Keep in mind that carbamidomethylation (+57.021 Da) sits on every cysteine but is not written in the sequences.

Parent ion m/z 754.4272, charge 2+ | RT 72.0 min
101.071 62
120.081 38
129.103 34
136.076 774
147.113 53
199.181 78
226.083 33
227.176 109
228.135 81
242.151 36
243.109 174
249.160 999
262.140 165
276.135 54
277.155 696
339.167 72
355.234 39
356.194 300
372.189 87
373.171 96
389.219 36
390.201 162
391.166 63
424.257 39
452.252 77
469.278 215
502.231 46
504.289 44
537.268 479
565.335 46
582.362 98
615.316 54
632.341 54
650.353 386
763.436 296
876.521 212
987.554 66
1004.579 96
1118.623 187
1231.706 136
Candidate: YLLNQLIIFQDK 99%
Mods: none
Mass error: -3.2 ppm
From protein: Merozoite surface protein MSA180 (PF3D7_1014100, Q8IJQ4)
Protein positions: 675-686
Neutral mass: 1506.840 Da
Peptide ends: one end was not made by the enzyme
Annotated peaks:
147.113: y1
262.140: y2
390.201: y3
537.268: y4
650.353: y5
763.436: y6
876.521: y7
1004.579: y8
1118.623: y9
1231.706: y10
277.155: b2
632.341: b5
129.103: y1-H2O
372.189: y3-H2O
373.171: y3-NH3
987.554: y8-NH3
615.316: b5-NH3
249.160: a2
199.181: LL-CO internal
227.176: LL internal
228.135: LN internal
242.151: QL internal
243.109: NQ internal
276.135: FQ internal
355.234: QLI internal
356.194: LNQ internal
389.219: IFQ internal
469.278: LLNQ internal
101.071: Q immonium
120.081: F immonium
136.076: Y immonium

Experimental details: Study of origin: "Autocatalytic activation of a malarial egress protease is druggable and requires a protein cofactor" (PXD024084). In terms of species, the sample is from Plasmodium falciparum 3D7. The study examines how the malaria parasite egress protease SERA6 is activated at egress. Internally HA-tagged SERA6 (SERA6-mTAP) was immunoprecipitated from schizonts sampled over the course of egress. Coomassie-stained gel bands were analysed by peptide mapping to define the processed SERA6 species and co-purifying proteins. Schizont lysates were immunoprecipitated with anti-HA magnetic beads, separated by SDS-PAGE, and Coomassie bands were excised and digested in-gel with trypsin. Nano-LC on a C18 EasySpray column, DDA on an Orbitrap Fusion Lumos. Peptides were produced with trypsin as the protease. Instrument: Orbitrap Fusion Lumos; fragmentation: HCD.